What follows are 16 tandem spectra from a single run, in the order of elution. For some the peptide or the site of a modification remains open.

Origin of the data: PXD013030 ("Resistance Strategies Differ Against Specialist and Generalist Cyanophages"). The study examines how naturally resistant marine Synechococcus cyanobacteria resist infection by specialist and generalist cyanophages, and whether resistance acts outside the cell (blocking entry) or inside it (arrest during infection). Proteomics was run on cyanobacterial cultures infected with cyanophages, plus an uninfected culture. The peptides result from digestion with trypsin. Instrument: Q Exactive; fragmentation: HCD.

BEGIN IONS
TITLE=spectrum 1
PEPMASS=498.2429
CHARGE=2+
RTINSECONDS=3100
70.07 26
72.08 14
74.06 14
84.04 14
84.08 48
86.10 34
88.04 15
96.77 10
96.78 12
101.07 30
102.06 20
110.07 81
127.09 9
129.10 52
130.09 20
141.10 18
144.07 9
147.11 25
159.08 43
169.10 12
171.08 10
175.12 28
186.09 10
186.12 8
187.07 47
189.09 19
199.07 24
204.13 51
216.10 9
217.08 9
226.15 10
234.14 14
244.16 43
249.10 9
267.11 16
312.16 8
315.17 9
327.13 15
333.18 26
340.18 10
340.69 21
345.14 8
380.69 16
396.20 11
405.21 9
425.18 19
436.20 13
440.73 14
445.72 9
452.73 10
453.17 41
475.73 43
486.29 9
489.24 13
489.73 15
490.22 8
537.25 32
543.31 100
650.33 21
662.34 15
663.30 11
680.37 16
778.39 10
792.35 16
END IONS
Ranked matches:
1) DAEHPIE(+57.02)K: 55%
2) DAEHPIEK(+57.02): 20%
Fragment annotation (top candidate):
mz,ion
147.11,y1
333.18,y2
543.31,y4
680.37,y5
340.69,y5 2+
405.21,y6 2+
440.73,y7 2+
187.07,b2
453.17,b4
663.30,b6
129.10,y1-H2O
130.09,y1-NH3
315.17,y2-H2O
396.20,y6-H2O 2+
88.04,a1
159.08,a2
425.18,a4
489.24,p-H2O 2+
489.73,p-NH3 2+
249.10,EH-H2O internal
267.11,EH internal
70.07,imm(P)
84.04,imm(E-H2O)
84.08,imm(K-NH3)
86.10,imm(L/I)
102.06,imm(E)
110.07,imm(H)

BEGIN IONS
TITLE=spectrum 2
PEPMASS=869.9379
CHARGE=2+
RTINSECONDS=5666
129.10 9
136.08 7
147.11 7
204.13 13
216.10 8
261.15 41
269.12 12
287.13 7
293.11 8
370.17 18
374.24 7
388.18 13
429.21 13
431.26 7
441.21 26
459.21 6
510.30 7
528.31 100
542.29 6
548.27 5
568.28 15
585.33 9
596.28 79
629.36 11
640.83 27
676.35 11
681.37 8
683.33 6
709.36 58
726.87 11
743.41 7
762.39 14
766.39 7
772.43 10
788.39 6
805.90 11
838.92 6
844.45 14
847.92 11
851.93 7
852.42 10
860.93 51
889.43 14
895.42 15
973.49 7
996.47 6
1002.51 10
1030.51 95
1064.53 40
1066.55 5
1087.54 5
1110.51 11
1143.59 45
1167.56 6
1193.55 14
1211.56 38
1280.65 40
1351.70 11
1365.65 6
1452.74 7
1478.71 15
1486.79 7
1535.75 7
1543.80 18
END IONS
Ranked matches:
1) (+57.02)-ASATAHIGETNTPGLGGK: 80%
Fragment annotation:
mz,ion
147.11,y1
204.13,y2
261.15,y3
374.24,y4
431.26,y5
528.31,y6
629.36,y7
743.41,y8
844.45,y9
973.49,y10
1030.51,y11
1143.59,y12
1280.65,y13
640.83,y13 2+
1351.70,y14
676.35,y14 2+
1452.74,y15
726.87,y15 2+
762.39,y16 2+
805.90,y17 2+
216.10,b2
287.13,b3
388.18,b4
459.21,b5
596.28,b6
709.36,b7
766.39,b8
895.42,b9
996.47,b10
1110.51,b11
1211.56,b12
683.33,b14 2+
1478.71,b15
1535.75,b16
129.10,y1-H2O
269.12,b3-H2O
370.17,b4-H2O
441.21,b5-H2O
1193.55,b12-H2O
568.28,a6
860.93,p-H2O 2+

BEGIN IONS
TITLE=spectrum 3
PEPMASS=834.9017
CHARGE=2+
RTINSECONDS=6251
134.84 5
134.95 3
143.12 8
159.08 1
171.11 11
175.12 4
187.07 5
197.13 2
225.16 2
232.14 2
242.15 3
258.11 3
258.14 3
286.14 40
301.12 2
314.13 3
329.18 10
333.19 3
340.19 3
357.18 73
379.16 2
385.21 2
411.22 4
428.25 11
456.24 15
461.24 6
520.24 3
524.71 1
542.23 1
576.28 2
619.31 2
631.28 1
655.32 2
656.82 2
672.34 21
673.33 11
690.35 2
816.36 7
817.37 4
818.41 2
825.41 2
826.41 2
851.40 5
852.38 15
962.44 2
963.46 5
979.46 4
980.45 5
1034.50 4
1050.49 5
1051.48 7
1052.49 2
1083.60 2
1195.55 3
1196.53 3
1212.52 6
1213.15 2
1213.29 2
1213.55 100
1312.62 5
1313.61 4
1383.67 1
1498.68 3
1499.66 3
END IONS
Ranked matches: no peptide assigned

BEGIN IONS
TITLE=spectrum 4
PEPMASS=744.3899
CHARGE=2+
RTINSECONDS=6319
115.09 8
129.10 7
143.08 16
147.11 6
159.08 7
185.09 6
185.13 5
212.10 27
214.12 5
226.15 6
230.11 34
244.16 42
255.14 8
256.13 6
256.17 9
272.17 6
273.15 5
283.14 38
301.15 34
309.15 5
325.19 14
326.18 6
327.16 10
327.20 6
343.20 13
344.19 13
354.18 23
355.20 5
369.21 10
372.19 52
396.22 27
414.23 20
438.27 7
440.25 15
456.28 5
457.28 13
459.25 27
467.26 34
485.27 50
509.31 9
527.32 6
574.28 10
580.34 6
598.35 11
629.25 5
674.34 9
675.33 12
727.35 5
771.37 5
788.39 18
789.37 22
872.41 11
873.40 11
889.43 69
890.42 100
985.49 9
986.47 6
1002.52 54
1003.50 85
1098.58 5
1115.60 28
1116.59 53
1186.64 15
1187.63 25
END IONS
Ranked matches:
1) AASAALITNTN(+0.98)SQPK: 90%
2) AASAALITN(+0.98)TNSQPK: 5%
Calculated mass: 1486.7627 Da
Fragment annotation (top candidate):
mz,ion
147.11,y1
244.16,y2
459.25,y4
574.28,y5
675.33,y6
789.37,y7
890.42,y8
1003.50,y9
1116.59,y10
1187.63,y11
143.08,b2
230.11,b3
301.15,b4
372.19,b5
485.27,b6
598.35,b7
129.10,y1-H2O
226.15,y2-H2O
355.20,y3-NH3
771.37,y7-H2O
872.41,y8-H2O
873.40,y8-NH3
985.49,y9-H2O
986.47,y9-NH3
1098.58,y10-H2O
212.10,b3-H2O
283.14,b4-H2O
354.18,b5-H2O
467.26,b6-H2O
580.34,b7-H2O
115.09,a2
273.15,a4
344.19,a5
457.28,a6
159.08,AS internal
185.13,AL internal
256.17,AAL internal
343.20,SAAL internal

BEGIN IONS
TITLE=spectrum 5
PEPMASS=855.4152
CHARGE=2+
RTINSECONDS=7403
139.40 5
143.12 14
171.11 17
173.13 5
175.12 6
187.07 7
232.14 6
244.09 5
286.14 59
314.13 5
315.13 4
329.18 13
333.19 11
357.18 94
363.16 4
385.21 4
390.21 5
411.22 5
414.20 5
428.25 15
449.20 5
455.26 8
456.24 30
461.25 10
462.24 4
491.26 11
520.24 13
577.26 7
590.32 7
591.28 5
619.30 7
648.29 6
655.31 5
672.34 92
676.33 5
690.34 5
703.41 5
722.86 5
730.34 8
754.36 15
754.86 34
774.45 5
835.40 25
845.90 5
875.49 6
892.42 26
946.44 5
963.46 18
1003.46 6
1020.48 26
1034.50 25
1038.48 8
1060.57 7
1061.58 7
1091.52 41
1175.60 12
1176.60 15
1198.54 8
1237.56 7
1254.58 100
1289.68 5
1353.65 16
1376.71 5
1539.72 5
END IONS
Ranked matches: unknown

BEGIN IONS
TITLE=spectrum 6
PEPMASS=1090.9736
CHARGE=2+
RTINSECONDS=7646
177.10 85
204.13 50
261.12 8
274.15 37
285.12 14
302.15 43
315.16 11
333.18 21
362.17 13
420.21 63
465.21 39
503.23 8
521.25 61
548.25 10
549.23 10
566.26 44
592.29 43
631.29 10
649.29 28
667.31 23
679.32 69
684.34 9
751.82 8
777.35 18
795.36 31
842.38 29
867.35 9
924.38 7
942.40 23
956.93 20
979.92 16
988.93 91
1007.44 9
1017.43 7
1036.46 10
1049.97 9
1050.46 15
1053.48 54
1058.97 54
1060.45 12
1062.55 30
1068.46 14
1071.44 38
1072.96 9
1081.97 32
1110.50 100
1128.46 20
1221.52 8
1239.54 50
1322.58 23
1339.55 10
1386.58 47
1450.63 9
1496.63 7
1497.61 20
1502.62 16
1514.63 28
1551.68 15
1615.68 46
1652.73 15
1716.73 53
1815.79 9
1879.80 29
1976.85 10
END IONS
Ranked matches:
1) (+57.02)-FPYTTQM(+15.99)EGPNYSATSEGK: 60%
Fragment annotation:
mz,ion
204.13,y2
333.18,y3
420.21,y4
521.25,y5
592.29,y6
679.32,y7
842.38,y8
1053.48,y10
1110.50,y11
1239.54,y12
1386.58,y13
1514.63,y14
1615.68,y15
1716.73,y16
1879.80,y17
1976.85,y18
988.93,y18 2+
302.15,b2
465.21,b3
566.26,b4
667.31,b5
795.36,b6
942.40,b7
1071.44,b8
1128.46,b9
1339.55,b11
1502.62,b12
315.16,y3-H2O
1036.46,y10-NH3
1221.52,y12-H2O
1322.58,y13-CH4SO
1450.63,y14-CH4SO
1496.63,y14-H2O
1497.61,y14-NH3
1551.68,y15-CH4SO
1652.73,y16-CH4SO
1815.79,y17-CH4SO
956.93,y18-CH4SO 2+
979.92,y18-H2O 2+
548.25,b4-H2O
649.29,b5-H2O
777.35,b6-H2O
1007.44,b8-CH4SO
177.10,a1
274.15,a2
1058.97,p-CH4SO 2+
1081.97,p-H2O 2+
261.12,PY internal
362.17,PYT internal

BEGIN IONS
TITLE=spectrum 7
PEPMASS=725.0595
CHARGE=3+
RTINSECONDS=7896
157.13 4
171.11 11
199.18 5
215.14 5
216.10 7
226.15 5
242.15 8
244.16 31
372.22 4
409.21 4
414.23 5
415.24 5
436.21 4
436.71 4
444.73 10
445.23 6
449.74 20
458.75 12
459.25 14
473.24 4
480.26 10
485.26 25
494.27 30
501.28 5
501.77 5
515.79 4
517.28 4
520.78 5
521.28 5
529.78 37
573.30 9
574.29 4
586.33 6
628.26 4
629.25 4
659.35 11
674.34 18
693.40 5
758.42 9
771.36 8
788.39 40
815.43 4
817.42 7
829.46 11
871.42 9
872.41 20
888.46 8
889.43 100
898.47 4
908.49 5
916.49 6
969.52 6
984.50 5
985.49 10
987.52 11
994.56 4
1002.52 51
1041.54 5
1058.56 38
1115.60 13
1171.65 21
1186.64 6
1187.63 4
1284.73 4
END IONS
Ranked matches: no confident match

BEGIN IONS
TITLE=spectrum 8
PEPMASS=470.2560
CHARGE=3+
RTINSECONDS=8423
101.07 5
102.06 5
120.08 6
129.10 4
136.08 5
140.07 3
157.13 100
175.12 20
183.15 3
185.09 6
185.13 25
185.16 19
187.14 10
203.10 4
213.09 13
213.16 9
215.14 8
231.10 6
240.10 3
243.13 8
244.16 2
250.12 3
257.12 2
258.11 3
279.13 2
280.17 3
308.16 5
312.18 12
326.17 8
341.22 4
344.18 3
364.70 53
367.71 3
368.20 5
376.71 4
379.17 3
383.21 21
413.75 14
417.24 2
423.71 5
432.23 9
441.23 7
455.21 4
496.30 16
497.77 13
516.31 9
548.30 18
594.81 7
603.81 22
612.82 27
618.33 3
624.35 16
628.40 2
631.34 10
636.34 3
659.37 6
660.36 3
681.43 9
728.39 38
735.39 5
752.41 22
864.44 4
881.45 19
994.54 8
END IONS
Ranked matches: unassigned

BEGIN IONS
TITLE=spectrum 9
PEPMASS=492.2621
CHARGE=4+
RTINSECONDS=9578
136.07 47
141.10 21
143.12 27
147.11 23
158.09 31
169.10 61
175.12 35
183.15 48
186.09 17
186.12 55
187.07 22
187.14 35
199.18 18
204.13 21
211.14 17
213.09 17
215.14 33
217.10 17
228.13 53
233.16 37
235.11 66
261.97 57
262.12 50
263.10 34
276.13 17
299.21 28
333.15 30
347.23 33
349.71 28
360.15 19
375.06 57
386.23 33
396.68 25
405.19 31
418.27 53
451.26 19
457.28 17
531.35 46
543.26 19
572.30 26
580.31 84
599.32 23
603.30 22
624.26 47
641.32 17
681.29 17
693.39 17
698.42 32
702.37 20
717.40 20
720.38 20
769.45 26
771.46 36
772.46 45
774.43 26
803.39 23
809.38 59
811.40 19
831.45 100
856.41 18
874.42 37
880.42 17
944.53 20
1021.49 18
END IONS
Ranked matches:
1) KAVSADSSGAFIGGGELASLK picked at isotope +1: 99%
Calculated mass: 1964.0215 Da
Fragment annotation:
mz,ion
147.11,y1
347.23,y3
418.27,y4
531.35,y5
717.40,y7
774.43,y8
831.45,y9
944.53,y10
299.21,b3
386.23,b4
457.28,b5
572.30,b6
803.39,b9
874.42,b10
1021.49,b11
141.10,b3-H2O 2+
641.32,b7-H2O
856.41,b10-H2O
228.13,IGG internal
276.13,GAF internal

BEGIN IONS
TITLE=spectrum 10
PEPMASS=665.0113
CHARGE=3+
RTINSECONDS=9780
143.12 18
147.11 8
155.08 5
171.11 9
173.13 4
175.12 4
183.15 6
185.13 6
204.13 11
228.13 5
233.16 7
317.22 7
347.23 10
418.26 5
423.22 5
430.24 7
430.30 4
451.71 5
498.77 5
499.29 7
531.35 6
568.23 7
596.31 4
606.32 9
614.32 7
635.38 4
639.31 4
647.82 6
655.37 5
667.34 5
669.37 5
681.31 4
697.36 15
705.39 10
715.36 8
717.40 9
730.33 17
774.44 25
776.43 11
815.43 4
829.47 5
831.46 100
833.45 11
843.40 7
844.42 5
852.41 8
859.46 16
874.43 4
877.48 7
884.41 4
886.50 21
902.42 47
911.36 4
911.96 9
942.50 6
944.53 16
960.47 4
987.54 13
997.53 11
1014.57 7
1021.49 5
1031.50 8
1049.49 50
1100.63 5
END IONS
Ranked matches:
1) K(+27.99)AVSADSSGAFIGGGELASLK: 20%
2) KAVS(+27.99)ADSSGAFIGGGELASLK: 20%
3) KAVSADS(+27.99)SGAFIGGGELASLK: 15%
4) KAVSADSS(+27.99)GAFIGGGELASLK: 15%
Fragment annotation (top candidate):
mz,ion
147.11,y1
347.23,y3
418.26,y4
531.35,y5
717.40,y7
774.44,y8
831.46,y9
944.53,y10
697.36,y15 2+
228.13,b2
902.42,b10
451.71,b10 2+
1049.49,b11
884.41,b10-H2O
874.43,a10
1021.49,a11
143.12,AV-CO internal
171.11,AV internal
185.13,LA internal

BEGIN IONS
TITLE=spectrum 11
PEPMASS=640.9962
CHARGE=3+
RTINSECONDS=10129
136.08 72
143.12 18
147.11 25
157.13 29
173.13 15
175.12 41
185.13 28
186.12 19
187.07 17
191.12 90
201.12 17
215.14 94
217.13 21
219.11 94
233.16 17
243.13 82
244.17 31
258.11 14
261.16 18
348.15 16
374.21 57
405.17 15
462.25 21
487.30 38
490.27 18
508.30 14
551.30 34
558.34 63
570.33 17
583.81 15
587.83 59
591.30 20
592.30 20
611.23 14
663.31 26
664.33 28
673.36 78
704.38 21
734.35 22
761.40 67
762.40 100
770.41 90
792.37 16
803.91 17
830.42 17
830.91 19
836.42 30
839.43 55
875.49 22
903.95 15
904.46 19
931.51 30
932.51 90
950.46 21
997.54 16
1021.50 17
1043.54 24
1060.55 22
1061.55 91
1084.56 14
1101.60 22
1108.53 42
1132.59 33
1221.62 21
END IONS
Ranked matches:
1) LEAAEK(+58.01)LSANYDAIAQR: 70%
Fragment annotation:
mz,ion
175.12,y1
374.21,y3
487.30,y4
558.34,y5
673.36,y6
836.42,y7
950.46,y8
1021.50,y9
1108.53,y10
1221.62,y11
243.13,b2
830.91,y15-H2O 2+
215.14,a2
136.08,imm(Y)

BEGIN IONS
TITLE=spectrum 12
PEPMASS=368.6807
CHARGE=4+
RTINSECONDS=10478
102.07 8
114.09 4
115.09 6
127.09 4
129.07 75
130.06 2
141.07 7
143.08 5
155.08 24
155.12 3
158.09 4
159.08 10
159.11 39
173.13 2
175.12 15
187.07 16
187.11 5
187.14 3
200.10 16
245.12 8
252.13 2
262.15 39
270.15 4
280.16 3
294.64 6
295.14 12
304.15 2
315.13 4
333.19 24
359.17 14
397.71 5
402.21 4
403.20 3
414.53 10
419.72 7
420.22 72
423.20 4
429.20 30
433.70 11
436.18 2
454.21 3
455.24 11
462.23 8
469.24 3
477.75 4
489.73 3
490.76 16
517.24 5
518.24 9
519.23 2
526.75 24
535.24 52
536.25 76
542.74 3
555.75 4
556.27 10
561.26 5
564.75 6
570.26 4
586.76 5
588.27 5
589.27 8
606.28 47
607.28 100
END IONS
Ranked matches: unidentified

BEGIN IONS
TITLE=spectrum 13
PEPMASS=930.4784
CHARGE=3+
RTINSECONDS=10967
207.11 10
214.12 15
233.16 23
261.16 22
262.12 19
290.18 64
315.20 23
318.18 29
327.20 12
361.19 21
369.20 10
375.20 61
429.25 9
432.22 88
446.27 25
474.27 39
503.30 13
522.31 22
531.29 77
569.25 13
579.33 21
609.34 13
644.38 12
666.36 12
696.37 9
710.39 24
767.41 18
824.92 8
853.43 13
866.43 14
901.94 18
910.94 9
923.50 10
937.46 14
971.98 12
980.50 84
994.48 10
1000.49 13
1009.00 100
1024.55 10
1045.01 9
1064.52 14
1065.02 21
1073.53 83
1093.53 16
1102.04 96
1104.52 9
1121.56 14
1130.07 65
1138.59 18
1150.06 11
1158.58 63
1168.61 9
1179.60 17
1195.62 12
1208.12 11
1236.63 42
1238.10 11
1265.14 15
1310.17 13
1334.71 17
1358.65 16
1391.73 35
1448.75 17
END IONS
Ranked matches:
1) IFNVLGEPVDE(+57.02)QGPVNTNVTSPIHR: 30%
2) IFNVLGEPVD(+57.02)EQGPVNTNVTSPIHR: 15%
3) (+57.02)-IFNVLGEPVDEQGPVNTNVTSPIHR: 15%
Fragment annotation (top candidate):
mz,ion
522.31,y4
609.34,y5
710.39,y6
923.50,y8
1024.55,y9
1138.59,y10
1334.71,y12
1391.73,y13
696.37,y13 2+
853.43,y15 2+
910.94,y16 2+
1009.00,y18 2+
1073.53,y19 2+
1102.04,y20 2+
1158.58,y21 2+
1208.12,y22 2+
1265.14,y23 2+
261.16,b2
375.20,b3
474.27,b4
644.38,b6
1121.56,y10-NH3
901.94,y16-H2O 2+
1000.49,y18-NH3 2+
1064.52,y19-H2O 2+
1065.02,y19-NH3 2+
1093.53,y20-NH3 2+
1150.06,y21-NH3 2+
233.16,a2
446.27,a4
214.12,NV internal
262.12,FN internal
327.20,NVL internal
361.19,FNV internal

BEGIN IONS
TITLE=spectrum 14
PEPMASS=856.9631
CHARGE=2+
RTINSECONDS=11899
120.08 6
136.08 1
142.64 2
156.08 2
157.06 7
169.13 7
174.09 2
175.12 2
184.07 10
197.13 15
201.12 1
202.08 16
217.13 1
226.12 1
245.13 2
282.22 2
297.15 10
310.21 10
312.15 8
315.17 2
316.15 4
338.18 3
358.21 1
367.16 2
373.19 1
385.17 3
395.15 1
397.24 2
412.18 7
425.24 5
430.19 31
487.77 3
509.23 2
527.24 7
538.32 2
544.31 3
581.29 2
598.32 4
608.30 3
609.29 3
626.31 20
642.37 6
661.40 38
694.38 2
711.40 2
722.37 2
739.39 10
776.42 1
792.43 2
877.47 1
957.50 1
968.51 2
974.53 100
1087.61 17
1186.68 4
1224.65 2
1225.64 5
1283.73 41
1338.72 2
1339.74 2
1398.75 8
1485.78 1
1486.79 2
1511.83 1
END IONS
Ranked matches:
1) (+57.02)-GSLDPVIPTDPLIYR: 60%
Fragment annotation:
mz,ion
175.12,y1
338.18,y2
661.40,y5
776.42,y6
877.47,y7
974.53,y8
487.77,y8 2+
1087.61,y9
544.31,y9 2+
1186.68,y10
1283.73,y11
642.37,y11 2+
1398.75,y12
1511.83,y13
202.08,b2
315.17,b3
430.19,b4
527.24,b5
626.31,b6
739.39,b7
957.50,y8-NH3
184.07,b2-H2O
297.15,b3-H2O
412.18,b4-H2O
509.23,b5-H2O
608.30,b6-H2O
174.09,a2
598.32,a6
711.40,a7
169.13,PV-CO internal
197.13,PV internal
201.12,SL internal
310.21,PVI internal
312.15,DPV internal
316.15,SLD internal
425.24,LDPV internal
136.08,imm(Y)

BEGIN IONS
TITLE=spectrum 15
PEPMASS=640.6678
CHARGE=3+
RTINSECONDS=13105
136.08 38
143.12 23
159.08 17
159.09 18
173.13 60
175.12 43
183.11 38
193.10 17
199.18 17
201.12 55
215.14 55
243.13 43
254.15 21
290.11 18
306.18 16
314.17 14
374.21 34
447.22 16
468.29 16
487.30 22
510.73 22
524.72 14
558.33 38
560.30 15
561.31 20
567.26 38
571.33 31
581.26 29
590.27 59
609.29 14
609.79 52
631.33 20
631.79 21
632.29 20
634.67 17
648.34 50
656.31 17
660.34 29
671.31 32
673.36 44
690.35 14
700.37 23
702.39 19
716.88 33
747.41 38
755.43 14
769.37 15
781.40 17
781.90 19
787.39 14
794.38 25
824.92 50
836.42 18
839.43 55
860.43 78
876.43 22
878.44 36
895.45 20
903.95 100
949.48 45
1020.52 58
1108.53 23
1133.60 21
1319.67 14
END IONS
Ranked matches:
1) LEAAEK(+57.02)LSANYDAIAQR: 55%
2) LEAAE(+57.02)KLSANYDAIAQR: 15%
Fragment annotation (top candidate):
mz,ion
175.12,y1
374.21,y3
487.30,y4
558.33,y5
673.36,y6
836.42,y7
1108.53,y10
839.43,y15 2+
903.95,y16 2+
243.13,b2
314.17,b3
895.45,y16-NH3 2+
215.14,a2
136.08,imm(Y)

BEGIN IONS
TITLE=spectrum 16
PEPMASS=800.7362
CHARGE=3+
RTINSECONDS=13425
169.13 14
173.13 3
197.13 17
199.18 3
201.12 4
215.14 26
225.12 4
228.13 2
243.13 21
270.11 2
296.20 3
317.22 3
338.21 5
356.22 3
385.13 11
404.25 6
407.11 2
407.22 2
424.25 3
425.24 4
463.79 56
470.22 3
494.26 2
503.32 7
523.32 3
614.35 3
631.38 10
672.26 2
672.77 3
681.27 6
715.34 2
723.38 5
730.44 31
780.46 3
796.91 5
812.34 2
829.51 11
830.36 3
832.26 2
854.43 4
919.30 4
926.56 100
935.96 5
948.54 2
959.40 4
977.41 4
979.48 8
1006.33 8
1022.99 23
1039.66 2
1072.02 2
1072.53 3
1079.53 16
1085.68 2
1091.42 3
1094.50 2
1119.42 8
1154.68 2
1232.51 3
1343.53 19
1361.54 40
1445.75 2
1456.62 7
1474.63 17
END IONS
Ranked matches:
1) ELLSSYDFPGDDIPVVQVSGLK with a sodium ion in place of a proton (+21.982 Da); the site is not settled: 90%
Fragment annotation:
mz,ion
317.22,y3
404.25,y4
503.32,y5
631.38,y6
730.44,y7
829.51,y8
926.56,y9
463.79,y9 2+
1445.75,y14
723.38,y14 2+
796.91,y15 2+
854.43,y16 2+
935.96,y17 2+
979.48,y18 2+
1022.99,y19 2+
1079.53,y20 2+
243.13,b2
356.22,b3
1361.54,b12
1474.63,b13
614.35,y6-NH3
225.12,b2-H2O
338.21,b3-H2O
425.24,b4-H2O
1343.53,b12-H2O
1456.62,b13-H2O
215.14,a2
169.13,PV-CO internal
173.13,LS-CO internal
197.13,PV internal
201.12,LS internal
228.13,VQ internal
296.20,PVV internal
407.11,PGD(+21.98)D internal
424.25,PVVQ internal
523.32,PVVQV internal